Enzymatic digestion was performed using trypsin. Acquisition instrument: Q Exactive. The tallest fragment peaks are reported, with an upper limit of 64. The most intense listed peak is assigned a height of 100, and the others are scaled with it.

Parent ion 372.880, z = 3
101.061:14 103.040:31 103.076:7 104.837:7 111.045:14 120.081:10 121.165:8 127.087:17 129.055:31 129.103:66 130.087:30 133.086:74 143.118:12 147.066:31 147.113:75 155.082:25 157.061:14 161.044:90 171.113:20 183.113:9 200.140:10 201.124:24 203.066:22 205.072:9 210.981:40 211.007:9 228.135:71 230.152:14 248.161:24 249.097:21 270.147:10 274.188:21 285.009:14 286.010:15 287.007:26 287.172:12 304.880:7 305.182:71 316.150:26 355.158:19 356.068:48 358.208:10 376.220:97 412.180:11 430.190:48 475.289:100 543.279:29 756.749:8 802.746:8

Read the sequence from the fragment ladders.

Precursor m/z 372.880 at 3+ works out to 1115.618 Da neutral mass.

Series: y; read from: C-terminus; start: water plus a proton (19.018):
y1 147.113: +128.095 = K
y2 248.161: +101.048 = T
y3 305.182: +57.021 = G
y4 376.220: +71.038 = A
y5 475.289: +99.069 = V
Taking the last y ion from MH+ leaves 641.34 = a stretch that the mass alone does not identify

b ions, from the N-terminus, starting at a proton (1.007):
b2 203.066: +202.059 = a gap that fits A + M, or C + V, or D + S (order open)
b3 316.150: +113.084 = L/I
b4 430.190: +114.040 = N
b5 543.279: +113.089 = L/I

The complement of y 475.289 lies 99.06 from b 543.279: V

That gives {202.059}LNLVVAGTK; these steps do not settle the rest. L is written for L/I.

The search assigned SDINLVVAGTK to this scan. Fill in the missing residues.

Gap 202.059 -> SD (202.059)
Calculated mass 1115.619 Da; observed 1115.618 Da.

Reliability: high, 99%
What each peak is: 147.113 y1 +K; 248.161 y2 +T; 305.182 y3 +G; 376.220 y4 +A; 475.289 y5 +V; 203.066 b2 +SD; 316.150 b3 +I; 430.190 b4 +N; 543.279 b5 +L; 129.103 y1-H2O; 130.087 y1-NH3; 230.152 y2-H2O; 287.172 y3-H2O; 358.208 y4-H2O; 412.180 b4-H2O; 143.118 internal VA-CO; 171.113 internal VA; 200.140 internal IN-CO; 228.135 internal IN